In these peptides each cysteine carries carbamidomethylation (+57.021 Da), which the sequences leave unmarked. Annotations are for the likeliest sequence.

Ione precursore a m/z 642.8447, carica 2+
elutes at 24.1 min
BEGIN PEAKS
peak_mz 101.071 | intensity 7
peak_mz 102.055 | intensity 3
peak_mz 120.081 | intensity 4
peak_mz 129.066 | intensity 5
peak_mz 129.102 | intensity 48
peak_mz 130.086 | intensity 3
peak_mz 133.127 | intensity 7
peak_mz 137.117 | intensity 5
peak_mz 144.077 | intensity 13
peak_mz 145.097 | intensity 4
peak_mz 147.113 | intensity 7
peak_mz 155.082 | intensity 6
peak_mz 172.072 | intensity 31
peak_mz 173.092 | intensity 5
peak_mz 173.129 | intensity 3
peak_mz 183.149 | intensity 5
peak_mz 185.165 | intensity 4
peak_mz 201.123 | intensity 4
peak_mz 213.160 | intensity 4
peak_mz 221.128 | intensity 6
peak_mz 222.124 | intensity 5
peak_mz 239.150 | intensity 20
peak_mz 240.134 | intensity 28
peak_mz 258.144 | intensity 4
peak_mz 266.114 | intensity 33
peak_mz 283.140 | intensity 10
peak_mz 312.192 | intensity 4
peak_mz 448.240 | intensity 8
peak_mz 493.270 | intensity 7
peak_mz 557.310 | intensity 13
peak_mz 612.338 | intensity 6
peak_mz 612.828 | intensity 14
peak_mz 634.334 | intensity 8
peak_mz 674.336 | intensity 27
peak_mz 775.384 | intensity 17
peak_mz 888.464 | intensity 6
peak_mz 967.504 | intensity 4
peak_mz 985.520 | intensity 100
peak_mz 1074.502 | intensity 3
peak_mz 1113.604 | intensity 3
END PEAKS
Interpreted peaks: 147.113 is y_1 +K, 448.240 is y_4 +TAE, 674.336 is y_6 +PE, 775.384 is y_7 +T, 888.464 is y_8 +I, 985.520 is y_9 +P, 557.310 is y_10²⁺ +K, 172.072 is b_1 +[+43.0058]-Q, 129.102 is y_1-H2O, 130.086 is y_1-NH3, 258.144 is y_2-H2O, 967.504 is y_9-H2O, 283.140 is b_2-NH3, 144.077 is a_1, 634.334 is precursor-NH3²⁺, 145.097 is internal-TA-CO, 155.082 is internal-TA-H2O, 173.092 is internal-TA, 312.192 is internal-PIT, 101.071 is Q immonium, 102.055 is E immonium
Sequences that fit:
1) [+43.0058]-QKPITPETAEK, probability 99%
Mods: carbamylation on the N-terminus
Formula: C55H93N15O20
Monoisotopic mass: 1283.6721 Da
Precursor mass error: +2.1 ppm
Cleavages seen: 7 of 10
From protein: Cell division control protein 42 homolog (CDC42, P60953)
Species: Homo sapiens
Order not shown by the fragments: P6-E7, T8-E10

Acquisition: Organism of origin: Homo sapiens. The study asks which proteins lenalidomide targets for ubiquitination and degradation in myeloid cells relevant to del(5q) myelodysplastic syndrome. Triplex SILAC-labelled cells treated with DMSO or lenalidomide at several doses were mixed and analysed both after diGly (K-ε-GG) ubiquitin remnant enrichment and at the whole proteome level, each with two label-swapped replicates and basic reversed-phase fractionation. The sample: extract: whole proteome; method: triplex SILAC (light/medium/heavy), basic reversed-phase fractionation, Q Exactive; silac mix: light DMSO, medium lenalidomide 1 uM, heavy lenalidomide 10 uM; fraction: 06. Proteins were digested with trypsin. MS2 fragmentation method: HCD.